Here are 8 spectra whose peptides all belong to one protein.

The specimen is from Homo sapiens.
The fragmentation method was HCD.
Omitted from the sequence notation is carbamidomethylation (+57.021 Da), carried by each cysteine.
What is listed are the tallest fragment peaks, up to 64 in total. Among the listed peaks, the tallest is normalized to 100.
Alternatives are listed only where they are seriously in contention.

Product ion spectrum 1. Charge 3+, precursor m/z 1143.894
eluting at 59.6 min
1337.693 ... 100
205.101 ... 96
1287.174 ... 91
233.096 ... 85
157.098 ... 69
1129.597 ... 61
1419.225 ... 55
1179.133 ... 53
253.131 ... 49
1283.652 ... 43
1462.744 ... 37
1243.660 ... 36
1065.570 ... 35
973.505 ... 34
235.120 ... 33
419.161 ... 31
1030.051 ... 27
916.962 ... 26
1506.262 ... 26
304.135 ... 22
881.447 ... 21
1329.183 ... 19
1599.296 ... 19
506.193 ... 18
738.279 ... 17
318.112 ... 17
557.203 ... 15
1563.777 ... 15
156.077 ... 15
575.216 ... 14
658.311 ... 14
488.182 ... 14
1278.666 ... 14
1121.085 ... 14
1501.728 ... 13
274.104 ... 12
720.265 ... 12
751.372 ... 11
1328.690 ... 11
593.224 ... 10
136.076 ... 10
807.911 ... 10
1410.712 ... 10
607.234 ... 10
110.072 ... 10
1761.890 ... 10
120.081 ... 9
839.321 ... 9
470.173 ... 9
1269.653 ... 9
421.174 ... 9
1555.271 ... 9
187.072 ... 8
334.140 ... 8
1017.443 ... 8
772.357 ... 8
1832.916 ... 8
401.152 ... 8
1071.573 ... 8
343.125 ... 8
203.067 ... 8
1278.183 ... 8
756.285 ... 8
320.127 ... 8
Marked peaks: [(156.08, "y1 +H"), (253.13, "y2 +P"), (658.31, "y6"), (772.36, "y8 +GG"), (1017.44, "y11 +TGS"), (1501.73, "y15"), (751.37, "y15^2"), (807.91, "y16^2 +L"), (1761.89, "y17 +F"), (881.45, "y17^2"), (1832.92, "y18 +A"), (916.96, "y18^2"), (973.51, "y19^2 +L"), (1030.05, "y20^2 +I"), (1065.57, "y21^2 +A"), (1129.60, "y22^2 +Q"), (1179.13, "y23^2 +V"), (1243.66, "y24^2 +E"), (1287.17, "y25^2 +S"), (1337.69, "y26^2 +T"), (1419.23, "y27^2 +Y"), (1462.74, "y28^2 +S"), (1506.26, "y29^2 +S"), (1563.78, "y30^2 +D"), (1599.30, "y31^2 +A"), (233.10, "b2 +TM"), (304.14, "b3 +A"), (419.16, "b4 +D"), (506.19, "b5 +S"), (593.22, "b6 +S"), (756.29, "b7 +Y"), (235.12, "y2-H2O"), (1121.09, "y22-NH3^2"), (1278.67, "y25-NH3^2"), (1328.69, "y26-H2O^2"), (1329.18, "y26-NH3^2"), (1410.71, "y27-NH3^2"), (1555.27, "y30-NH3^2"), (401.15, "b4-H2O"), (488.18, "b5-H2O"), (575.22, "b6-H2O"), (738.28, "b7-H2O"), (839.32, "b8-H2O"), (205.10, "a2"), (187.07, "internal-AD"), (203.07, "internal-DS"), (274.10, "internal-ADS"), (318.11, "internal-MAD"), (110.07, "Imm-H"), (120.08, "Imm-F"), (136.08, "Imm-Y")]
Likeliest peptide: TMADSSYTSEVQAILAFLSLQRTGSGGPGNHPH - 99%

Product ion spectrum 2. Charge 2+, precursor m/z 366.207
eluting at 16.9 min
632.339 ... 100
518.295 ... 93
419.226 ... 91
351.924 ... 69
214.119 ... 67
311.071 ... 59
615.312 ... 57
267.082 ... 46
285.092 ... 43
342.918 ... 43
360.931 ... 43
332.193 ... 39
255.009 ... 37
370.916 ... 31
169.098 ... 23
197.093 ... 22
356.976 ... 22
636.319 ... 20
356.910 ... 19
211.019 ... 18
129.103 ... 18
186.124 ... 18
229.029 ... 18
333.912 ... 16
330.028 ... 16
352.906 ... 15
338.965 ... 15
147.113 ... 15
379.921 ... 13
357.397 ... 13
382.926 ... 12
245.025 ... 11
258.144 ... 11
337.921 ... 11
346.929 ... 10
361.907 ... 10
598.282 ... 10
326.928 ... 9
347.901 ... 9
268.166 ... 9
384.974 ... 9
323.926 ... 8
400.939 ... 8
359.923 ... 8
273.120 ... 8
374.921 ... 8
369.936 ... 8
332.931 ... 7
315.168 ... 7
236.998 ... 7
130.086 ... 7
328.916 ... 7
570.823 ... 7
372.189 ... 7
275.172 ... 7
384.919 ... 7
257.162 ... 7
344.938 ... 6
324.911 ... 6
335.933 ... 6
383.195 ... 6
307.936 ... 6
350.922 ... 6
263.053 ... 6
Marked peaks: [(147.11, "y1 +K"), (275.17, "y2 +Q"), (332.19, "y3 +G"), (419.23, "y4 +S"), (518.30, "y5 +V"), (632.34, "y6 +N"), (214.12, "b2 +VN"), (129.10, "y1-H2O"), (130.09, "y1-NH3"), (257.16, "y2-H2O"), (258.14, "y2-NH3"), (315.17, "y3-NH3"), (615.31, "y6-NH3"), (197.09, "b2-NH3"), (383.20, "b4-NH3"), (186.12, "a2"), (273.12, "internal-SGQ"), (372.19, "internal-VSGQ")]
Likeliest peptide: VNVSGQK - 99%

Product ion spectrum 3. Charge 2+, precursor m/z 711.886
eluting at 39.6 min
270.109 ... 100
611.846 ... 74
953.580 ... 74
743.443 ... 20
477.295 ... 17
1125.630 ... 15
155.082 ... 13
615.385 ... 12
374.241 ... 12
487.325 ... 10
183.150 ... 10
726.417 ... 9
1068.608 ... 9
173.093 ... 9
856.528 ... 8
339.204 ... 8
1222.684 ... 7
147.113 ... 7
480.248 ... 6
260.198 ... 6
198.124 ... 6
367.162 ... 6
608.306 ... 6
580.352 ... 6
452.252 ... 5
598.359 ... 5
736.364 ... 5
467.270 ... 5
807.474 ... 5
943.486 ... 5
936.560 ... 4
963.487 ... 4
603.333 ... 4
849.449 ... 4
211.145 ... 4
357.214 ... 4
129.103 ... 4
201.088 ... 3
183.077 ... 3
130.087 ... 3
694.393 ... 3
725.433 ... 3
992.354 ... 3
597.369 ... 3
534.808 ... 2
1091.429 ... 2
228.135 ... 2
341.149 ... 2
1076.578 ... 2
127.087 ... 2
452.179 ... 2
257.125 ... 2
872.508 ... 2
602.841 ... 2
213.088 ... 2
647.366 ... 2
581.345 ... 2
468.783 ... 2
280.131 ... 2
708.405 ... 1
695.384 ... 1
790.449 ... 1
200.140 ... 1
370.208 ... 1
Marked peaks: [(147.11, "y1 +K"), (260.20, "y2 +L"), (374.24, "y3 +N"), (487.33, "y4 +L"), (615.39, "y5 +Q"), (743.44, "y6 +Q"), (856.53, "y7 +I"), (953.58, "y8 +P"), (477.30, "y8^2"), (1068.61, "y9 +D"), (534.81, "y9^2"), (1125.63, "y10 +G"), (1222.68, "y11 +P"), (611.85, "y11^2"), (647.37, "y12^2 +A"), (201.09, "b2 +EA"), (129.10, "y1-H2O"), (130.09, "y1-NH3"), (357.21, "y3-NH3"), (598.36, "y5-NH3"), (726.42, "y6-NH3"), (936.56, "y8-NH3"), (468.78, "y8-NH3^2"), (602.84, "y11-H2O^2"), (603.33, "y11-NH3^2"), (183.08, "b2-H2O"), (280.13, "b3-H2O"), (452.18, "b5-H2O"), (173.09, "a2"), (127.09, "internal-PG-CO"), (155.08, "internal-PG"), (183.15, "internal-PI-CO"), (200.14, "internal-LN-CO"), (211.15, "internal-PI"), (213.09, "internal-DP"), (228.14, "internal-LN"), (257.13, "internal-QQ"), (270.11, "internal-PGD"), (339.20, "internal-PIQ"), (341.15, "internal-APGD"), (367.16, "internal-PGDP"), (370.21, "internal-IQQ"), (480.25, "internal-PGDPI"), (608.31, "internal-PGDPIQ"), (694.39, "internal-PIQQLN")]
Likeliest peptide: EAPGDPIQQLNLK - 99%

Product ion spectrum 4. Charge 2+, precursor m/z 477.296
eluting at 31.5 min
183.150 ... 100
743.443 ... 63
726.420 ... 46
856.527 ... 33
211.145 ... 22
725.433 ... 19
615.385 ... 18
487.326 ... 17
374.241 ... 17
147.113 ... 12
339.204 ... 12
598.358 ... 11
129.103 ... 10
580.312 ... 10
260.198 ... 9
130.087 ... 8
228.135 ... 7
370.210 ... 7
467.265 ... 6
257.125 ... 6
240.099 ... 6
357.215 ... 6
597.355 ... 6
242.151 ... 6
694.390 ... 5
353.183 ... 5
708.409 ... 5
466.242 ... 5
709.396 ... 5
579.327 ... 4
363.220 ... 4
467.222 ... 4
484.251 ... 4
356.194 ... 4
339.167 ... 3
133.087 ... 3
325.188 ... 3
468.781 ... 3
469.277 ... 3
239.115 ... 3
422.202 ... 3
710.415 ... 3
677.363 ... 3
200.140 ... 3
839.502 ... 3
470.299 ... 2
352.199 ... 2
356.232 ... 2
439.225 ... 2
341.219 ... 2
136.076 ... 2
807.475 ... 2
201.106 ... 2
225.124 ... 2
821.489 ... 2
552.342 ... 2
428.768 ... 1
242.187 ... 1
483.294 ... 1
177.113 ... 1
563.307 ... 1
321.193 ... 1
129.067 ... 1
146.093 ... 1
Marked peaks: [(147.11, "y1 +K"), (260.20, "y2 +L"), (374.24, "y3 +N"), (487.33, "y4 +L"), (615.39, "y5 +Q"), (743.44, "y6 +Q"), (856.53, "y7 +I"), (428.77, "y7^2"), (211.15, "b2 +PI"), (339.20, "b3 +Q"), (467.27, "b4 +Q"), (694.39, "b6 +LN"), (807.48, "b7 +L"), (129.10, "y1-H2O"), (130.09, "y1-NH3"), (242.19, "y2-H2O"), (356.23, "y3-H2O"), (357.22, "y3-NH3"), (470.30, "y4-NH3"), (598.36, "y5-NH3"), (726.42, "y6-NH3"), (839.50, "y7-NH3"), (321.19, "b3-H2O"), (677.36, "b6-NH3"), (183.15, "a2"), (468.78, "precursor-NH3^2"), (200.14, "internal-LN-CO"), (228.14, "internal-LN"), (242.15, "internal-IQ"), (257.13, "internal-QQ"), (341.22, "internal-LNL"), (356.19, "internal-QLN"), (370.21, "internal-IQQ"), (469.28, "internal-QLNL"), (483.29, "internal-IQQL"), (484.25, "internal-QQLN")]
Likeliest peptide: PIQQLNLK - 99%

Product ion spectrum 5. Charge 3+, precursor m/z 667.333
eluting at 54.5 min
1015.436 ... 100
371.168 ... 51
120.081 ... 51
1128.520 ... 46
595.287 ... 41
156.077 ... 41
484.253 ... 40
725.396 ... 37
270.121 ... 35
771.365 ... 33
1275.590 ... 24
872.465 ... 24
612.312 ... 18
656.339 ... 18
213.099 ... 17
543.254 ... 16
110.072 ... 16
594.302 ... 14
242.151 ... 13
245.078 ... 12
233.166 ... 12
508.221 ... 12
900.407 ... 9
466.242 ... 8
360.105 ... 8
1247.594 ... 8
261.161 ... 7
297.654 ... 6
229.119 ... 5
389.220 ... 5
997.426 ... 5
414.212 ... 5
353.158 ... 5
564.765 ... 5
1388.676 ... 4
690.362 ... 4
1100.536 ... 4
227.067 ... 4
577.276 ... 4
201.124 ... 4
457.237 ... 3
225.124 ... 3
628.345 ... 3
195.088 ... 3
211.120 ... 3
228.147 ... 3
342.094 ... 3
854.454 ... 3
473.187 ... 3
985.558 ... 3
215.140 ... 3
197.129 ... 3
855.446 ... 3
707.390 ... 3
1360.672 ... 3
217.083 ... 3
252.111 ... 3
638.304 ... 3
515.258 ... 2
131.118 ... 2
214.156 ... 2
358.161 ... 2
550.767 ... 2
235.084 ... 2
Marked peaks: [(156.08, "y1 +H"), (213.10, "y2 +G"), (270.12, "y3 +G"), (371.17, "y4 +T"), (484.25, "y5 +L"), (612.31, "y6 +Q"), (725.40, "y7 +L"), (872.47, "y8 +F"), (985.56, "y9 +L"), (228.15, "b2 +AR"), (414.21, "b4 +GE"), (543.25, "b5 +E"), (656.34, "b6 +L"), (771.37, "b7 +D"), (900.41, "b8 +E"), (1015.44, "b9 +D"), (508.22, "b9^2"), (1128.52, "b10 +L"), (564.77, "b10^2"), (1275.59, "b11 +F"), (638.30, "b11^2"), (1388.68, "b12 +L"), (195.09, "y2-H2O"), (252.11, "y3-H2O"), (353.16, "y4-H2O"), (466.24, "y5-H2O"), (594.30, "y6-H2O"), (595.29, "y6-NH3"), (297.65, "y6-H2O^2"), (707.39, "y7-H2O"), (854.45, "y8-H2O"), (855.45, "y8-NH3"), (211.12, "b2-NH3"), (997.43, "b9-H2O"), (515.26, "a5"), (628.35, "a6"), (1247.59, "a11"), (1360.67, "a12"), (197.13, "internal-LT-H2O"), (201.12, "internal-LD-CO"), (214.16, "internal-LQ-CO"), (215.14, "internal-LT"), (217.08, "internal-DE-CO"), (227.07, "internal-DE-H2O"), (229.12, "internal-LD"), (233.17, "internal-LF-CO"), (242.15, "internal-LQ"), (245.08, "internal-DE"), (261.16, "internal-LF"), (342.09, "internal-DED-H2O"), (358.16, "internal-ELD"), (360.11, "internal-DED"), (389.22, "internal-FLQ"), (473.19, "internal-LDED"), (110.07, "Imm-H"), (120.08, "Imm-F")]
Likeliest peptide: ARGEELDEDLFLQLTGGH - 99%

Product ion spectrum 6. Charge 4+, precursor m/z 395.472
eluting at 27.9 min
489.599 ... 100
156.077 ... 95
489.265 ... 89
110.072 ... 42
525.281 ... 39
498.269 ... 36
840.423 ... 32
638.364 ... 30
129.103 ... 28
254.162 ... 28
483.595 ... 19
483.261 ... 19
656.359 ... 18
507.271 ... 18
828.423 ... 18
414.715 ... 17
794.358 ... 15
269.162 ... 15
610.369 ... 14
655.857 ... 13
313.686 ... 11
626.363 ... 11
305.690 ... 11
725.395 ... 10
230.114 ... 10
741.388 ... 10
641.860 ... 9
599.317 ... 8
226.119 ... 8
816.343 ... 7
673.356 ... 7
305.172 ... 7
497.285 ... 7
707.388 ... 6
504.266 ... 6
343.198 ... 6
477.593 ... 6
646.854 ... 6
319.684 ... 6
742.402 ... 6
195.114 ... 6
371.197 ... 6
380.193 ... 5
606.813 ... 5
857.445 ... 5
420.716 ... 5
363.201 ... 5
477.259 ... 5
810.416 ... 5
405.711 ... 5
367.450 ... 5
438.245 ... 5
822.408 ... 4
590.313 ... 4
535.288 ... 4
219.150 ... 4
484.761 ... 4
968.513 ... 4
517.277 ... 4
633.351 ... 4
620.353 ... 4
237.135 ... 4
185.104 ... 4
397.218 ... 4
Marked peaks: [(156.08, "y1 +H"), (269.16, "y2 +L"), (397.22, "y3 +Q"), (498.27, "y4 +T"), (626.36, "y5 +K"), (313.69, "y5^2"), (741.39, "y6 +D"), (371.20, "y6^2"), (828.42, "y7 +S"), (414.72, "y7^2"), (606.81, "y11^2"), (489.27, "y13^3 +PR"), (638.36, "b6"), (319.68, "b6^2"), (477.26, "b9^2 +LSD"), (655.86, "b12^2 +KTQ"), (380.19, "y3-NH3"), (305.17, "y5-NH3^2"), (810.42, "y7-H2O"), (405.71, "y7-H2O^2"), (620.35, "b6-H2O"), (646.85, "b12-H2O^2"), (610.37, "a6"), (230.11, "internal-TQ"), (254.16, "internal-PR"), (343.20, "internal-TQL"), (438.25, "internal-PRPS"), (525.28, "internal-PRPSS"), (110.07, "Imm-H"), (489.60, "y13^3+i"), (656.36, "b12^2+i")]
Likeliest peptide: LPRPSSLSDKTQLH - 99%

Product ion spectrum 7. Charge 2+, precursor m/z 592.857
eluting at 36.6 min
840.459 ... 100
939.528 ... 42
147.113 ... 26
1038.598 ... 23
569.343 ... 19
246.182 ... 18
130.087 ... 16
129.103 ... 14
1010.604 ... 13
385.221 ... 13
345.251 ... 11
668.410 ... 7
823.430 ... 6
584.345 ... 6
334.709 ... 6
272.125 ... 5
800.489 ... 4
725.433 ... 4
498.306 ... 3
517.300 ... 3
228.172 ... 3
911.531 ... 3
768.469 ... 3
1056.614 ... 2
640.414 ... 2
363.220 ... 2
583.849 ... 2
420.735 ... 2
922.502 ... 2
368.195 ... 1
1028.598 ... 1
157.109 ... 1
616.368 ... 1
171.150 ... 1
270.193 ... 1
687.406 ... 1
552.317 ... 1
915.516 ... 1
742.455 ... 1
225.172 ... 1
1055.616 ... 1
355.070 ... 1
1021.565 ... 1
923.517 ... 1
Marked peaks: [(147.11, "y1 +K"), (246.18, "y2 +V"), (345.25, "y3 +V"), (517.30, "y5 +GD"), (616.37, "y6 +V"), (687.41, "y7 +A"), (800.49, "y8 +L"), (915.52, "y9 +D"), (1028.60, "y10 +I"), (270.19, "b2 +RI"), (385.22, "b3 +D"), (498.31, "b4 +L"), (569.34, "b5 +A"), (668.41, "b6 +V"), (334.71, "b6^2"), (725.43, "b7 +G"), (363.22, "b7^2"), (840.46, "b8 +D"), (420.74, "b8^2"), (939.53, "b9 +V"), (1038.60, "b10 +V"), (129.10, "y1-H2O"), (130.09, "y1-NH3"), (228.17, "y2-H2O"), (368.20, "b3-NH3"), (552.32, "b5-NH3"), (823.43, "b8-NH3"), (922.50, "b9-NH3"), (1021.57, "b10-NH3"), (640.41, "a6"), (911.53, "a9"), (1010.60, "a10"), (583.85, "precursor-H2O^2"), (584.35, "precursor-NH3^2"), (272.13, "internal-VGD")]
Likeliest peptide: RIDLAVGDVVK - 99%

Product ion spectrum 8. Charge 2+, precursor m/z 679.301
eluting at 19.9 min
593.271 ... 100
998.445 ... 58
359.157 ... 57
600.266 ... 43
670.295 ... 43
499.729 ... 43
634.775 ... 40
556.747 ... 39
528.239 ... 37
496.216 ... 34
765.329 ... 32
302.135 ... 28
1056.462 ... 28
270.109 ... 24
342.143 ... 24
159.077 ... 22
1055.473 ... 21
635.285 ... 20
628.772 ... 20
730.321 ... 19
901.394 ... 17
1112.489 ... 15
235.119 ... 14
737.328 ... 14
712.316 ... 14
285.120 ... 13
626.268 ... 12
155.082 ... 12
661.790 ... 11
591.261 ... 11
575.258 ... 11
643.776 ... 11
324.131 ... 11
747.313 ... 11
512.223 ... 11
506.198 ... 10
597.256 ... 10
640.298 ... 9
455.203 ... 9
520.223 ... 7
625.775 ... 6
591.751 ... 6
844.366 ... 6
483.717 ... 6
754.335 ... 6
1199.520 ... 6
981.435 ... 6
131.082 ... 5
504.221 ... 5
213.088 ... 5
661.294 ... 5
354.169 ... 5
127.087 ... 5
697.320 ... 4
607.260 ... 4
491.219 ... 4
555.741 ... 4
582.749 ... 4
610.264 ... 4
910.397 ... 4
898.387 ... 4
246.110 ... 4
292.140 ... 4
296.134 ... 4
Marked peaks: [(302.14, "y3 +PDA"), (359.16, "y4 +G"), (496.22, "y5 +H"), (593.27, "y6 +P"), (730.32, "y7 +H"), (844.37, "y8 +N"), (901.39, "y9 +G"), (998.45, "y10 +P"), (499.73, "y10^2"), (1055.47, "y11 +G"), (528.24, "y11^2"), (1112.49, "y12 +G"), (556.75, "y12^2"), (1199.52, "y13 +S"), (600.27, "y13^2"), (628.77, "y14^2 +G"), (159.08, "b2 +TG"), (246.11, "b3 +S"), (765.33, "b9"), (1056.46, "b12 +PHG"), (634.78, "b14^2 +PD"), (575.26, "y6-H2O"), (712.32, "y7-H2O"), (591.26, "y13-H2O^2"), (591.75, "y13-NH3^2"), (285.12, "b4-H2O"), (342.14, "b5-H2O"), (610.26, "b8-H2O"), (747.31, "b9-H2O"), (981.44, "b11-H2O"), (491.22, "b11-H2O^2"), (520.22, "b12-NH3^2"), (625.78, "b14-H2O^2"), (626.27, "b14-NH3^2"), (131.08, "a2"), (670.30, "precursor-H2O^2"), (127.09, "internal-GP-CO"), (155.08, "internal-GP"), (213.09, "internal-PD"), (235.12, "internal-HP"), (270.11, "internal-GPD"), (292.14, "internal-PHG"), (504.22, "internal-PHGPD"), (640.30, "internal-PGNHPH")]
Likeliest peptide: TGSGGPGNHPHGPDA - 99%

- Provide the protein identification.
  Fermitin family homolog 3 (FERMT3, Q86UX7).

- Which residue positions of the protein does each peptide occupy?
  LPRPSSLSDKTQLH (213-226), EAPGDPIQQLNLK (393-405), PIQQLNLK (398-405), VNVSGQK (413-419), TMADSSYTSEVQAILAFLSLQRTGSGGPGNHPH (460-492), TGSGGPGNHPHGPDA (482-496), RIDLAVGDVVK (580-590), ARGEELDEDLFLQLTGGH (647-664).

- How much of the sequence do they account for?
  The coverage comes to 100 of 667 residues, or 15%.